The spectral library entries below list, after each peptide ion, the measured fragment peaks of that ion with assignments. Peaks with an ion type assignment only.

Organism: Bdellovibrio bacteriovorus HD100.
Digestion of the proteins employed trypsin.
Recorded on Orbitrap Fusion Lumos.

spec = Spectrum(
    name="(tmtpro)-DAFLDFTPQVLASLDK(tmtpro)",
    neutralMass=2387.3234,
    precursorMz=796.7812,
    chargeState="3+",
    msms=[(120.0805, 264, "immonium F"), (226.1181, 860, "internal-PQ"), (229.1181, 47, "internal-LD"), (305.2138, 63, "tag ion"), (325.1862, 561, "internal-PQV"), (327.1659, 69, "internal-TPQ"), (420.2405, 125, "b_1"), (438.2698, 117, "internal-PQVL"), (451.3191, 530, "y_1"), (491.2770, 161, "b_2"), (566.3460, 818, "y_2"), (638.3440, 408, "b_3"), (679.4297, 310, "y_3"), (751.4296, 294, "b_4"), (766.4612, 599, "y_4"), (837.4982, 459, "y_5"), (866.4562, 935, "b_5"), (950.5831, 268, "y_6"), (985.5258, 52, "a_6"), (1013.5242, 408, "b_6"), (1049.6503, 70, "y_7"), (1086.5736, 74, "a_7"), (1096.5614, 261, "b_7-H2O"), (1114.5714, 999, "b_7"), (1274.7568, 46, "y_9"), (1339.6794, 47, "b_9")]
)
Confidence: very high

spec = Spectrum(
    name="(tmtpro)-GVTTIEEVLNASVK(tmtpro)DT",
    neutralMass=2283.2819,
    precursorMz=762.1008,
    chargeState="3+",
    msms=[(228.1345, 67, "internal-LN"), (241.0815, 96, "internal-EE-H2O"), (243.1337, 97, "internal-IE"), (259.0922, 402, "internal-EE"), (305.2144, 155, "tag ion"), (372.1762, 67, "internal-IEE"), (461.3045, 239, "b_2"), (548.3358, 150, "internal-K(tmtpro)D"), (562.3521, 242, "b_3"), (567.3222, 160, "y_8-H2O++"), (645.3884, 365, "b_4-H2O"), (663.3994, 999, "b_4"), (667.3943, 649, "y_3"), (734.4374, 138, "internal-SVK(tmtpro)D"), (758.4730, 118, "b_5-H2O"), (766.4631, 211, "y_4"), (776.4839, 799, "b_5"), (853.4940, 454, "y_5"), (905.5247, 475, "b_6"), (924.5295, 164, "y_6"), (1034.5680, 888, "b_7"), (1038.5729, 242, "y_7"), (1133.6361, 226, "b_8"), (1151.6552, 92, "y_8")]
)
Confidence: very high

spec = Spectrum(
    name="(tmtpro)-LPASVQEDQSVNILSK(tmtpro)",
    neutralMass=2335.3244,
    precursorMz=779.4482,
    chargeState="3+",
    msms=[(228.1343, 111, "internal-VQ"), (244.0930, 82, "internal-DQ"), (258.1078, 86, "internal-QE"), (305.2136, 138, "tag ion"), (355.1243, 72, "internal-QED-H2O"), (373.1351, 133, "internal-QED"), (390.3028, 128, "a_1"), (418.2978, 999, "b_1"), (451.3191, 762, "y_1"), (538.3510, 930, "y_2"), (586.3883, 341, "b_3"), (651.4352, 999, "y_3"), (655.4090, 285, "b_4-H2O"), (673.4188, 551, "b_4"), (744.4945, 97, "a_5"), (754.4765, 150, "b_5-H2O"), (764.5201, 175, "y_4"), (772.4877, 660, "b_5"), (878.5605, 342, "y_5"), (900.5462, 325, "b_6"), (977.6337, 88, "y_6"), (1029.5916, 189, "b_7"), (1144.6119, 136, "b_8")]
)
Confidence: very high

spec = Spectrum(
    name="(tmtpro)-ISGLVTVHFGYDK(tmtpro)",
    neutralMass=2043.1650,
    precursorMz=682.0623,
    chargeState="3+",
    msms=[(110.0710, 899, "immonium H"), (285.1352, 208, "internal-HF"), (305.2137, 241, "tag ion"), (418.2974, 325, "b_1"), (451.3198, 999, "y_1"), (535.7805, 350, "y_6++"), (556.3431, 343, "b_8++"), (562.3541, 221, "b_3"), (566.3452, 400, "y_2"), (675.4350, 568, "b_4"), (729.4064, 221, "y_3"), (774.5037, 482, "b_5"), (786.4294, 935, "y_4"), (857.5421, 500, "b_6-H2O"), (875.5472, 750, "b_6"), (933.4999, 619, "y_5"), (956.6063, 563, "b_7-H2O"), (974.6221, 401, "b_7")]
)
Confidence: very high

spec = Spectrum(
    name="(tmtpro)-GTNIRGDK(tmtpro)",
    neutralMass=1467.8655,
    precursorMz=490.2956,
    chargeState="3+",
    msms=[(305.2138, 403, "tag ion"), (362.2359, 317, "b_1"), (423.7593, 272, "b_5++"), (451.3185, 517, "y_1"), (463.2838, 262, "b_2"), (509.7827, 711, "b_7++"), (566.3458, 188, "y_2"), (577.3254, 999, "b_3"), (623.3668, 667, "y_3"), (762.4459, 326, "y_4-NH3")]
)
Confidence: very high

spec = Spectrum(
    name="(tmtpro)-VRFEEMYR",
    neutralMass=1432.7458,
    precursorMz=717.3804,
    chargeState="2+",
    msms=[(321.1541, 43, "y_2-NH3"), (404.2811, 38, "b_1"), (469.2209, 147, "y_3"), (483.2709, 47, "b_5++"), (598.2613, 77, "y_4"), (708.3668, 66, "precursor-H2O++"), (708.8651, 999, "precursor-NH3++"), (836.4872, 56, "b_4"), (937.5335, 36, "a_5"), (948.5027, 53, "b_5-NH3"), (965.5241, 94, "b_5"), (1231.6454, 137, "a_7"), (1259.6183, 139, "b_7")]
)
Confidence: high